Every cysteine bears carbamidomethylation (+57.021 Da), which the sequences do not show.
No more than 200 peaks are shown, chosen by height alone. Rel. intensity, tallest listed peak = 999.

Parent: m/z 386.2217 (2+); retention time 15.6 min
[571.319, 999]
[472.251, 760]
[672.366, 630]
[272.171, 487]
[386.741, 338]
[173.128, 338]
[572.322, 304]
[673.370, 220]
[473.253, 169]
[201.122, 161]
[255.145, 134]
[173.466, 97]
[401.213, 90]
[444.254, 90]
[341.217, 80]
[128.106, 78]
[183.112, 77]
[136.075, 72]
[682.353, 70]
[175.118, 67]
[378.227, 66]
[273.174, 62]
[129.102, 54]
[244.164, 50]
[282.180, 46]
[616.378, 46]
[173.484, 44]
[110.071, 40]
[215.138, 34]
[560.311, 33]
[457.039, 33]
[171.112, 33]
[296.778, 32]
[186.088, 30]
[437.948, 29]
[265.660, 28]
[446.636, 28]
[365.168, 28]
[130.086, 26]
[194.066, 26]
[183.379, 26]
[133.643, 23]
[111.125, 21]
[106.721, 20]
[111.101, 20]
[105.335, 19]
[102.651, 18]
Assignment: VTVAEPR
Estimated confidence: 99%
PTMs: none
Calculated monoisotopic mass: 770.4287 Da
Mass error: +0.3 ppm
Explained intensity: 74%
Bond coverage: 6 of 6
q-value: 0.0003
From protein: Transaltion initiation factor (sce3, B6K480)
Position in protein: 151-157
Protein's organism: Schizosaccharomyces japonicus
Stretches of unproven order: none
Fragment annotation: 571.32 -> y5; 472.25 -> y4; 672.37 -> y6; 272.17 -> y2; 173.13 -> a2; 572.32 -> y5 iso1; 673.37 -> y6 iso1; 473.25 -> y4 iso1; 201.12 -> b2; 255.15 -> y2-NH3; 401.21 -> y3; 183.11 -> b2-H2O; 175.12 -> y1; 273.17 -> y2 iso1; 282.18 -> b3-H2O; 171.11 -> VA internal

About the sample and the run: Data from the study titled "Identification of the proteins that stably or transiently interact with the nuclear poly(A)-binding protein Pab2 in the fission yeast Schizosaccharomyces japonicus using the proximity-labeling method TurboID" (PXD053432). Species: Schizosaccharomyces japonicus. Experimental condition: material: vegetative cells; genotype: Pab2-TurboID fusion; treatment: bait: Pab2-TurboID proximity labeling; extract: streptavidin enrichment of biotinylated proteins. Proteolytic enzyme: trypsin. Precursors were fragmented using HCD; instrument: Orbitrap Fusion.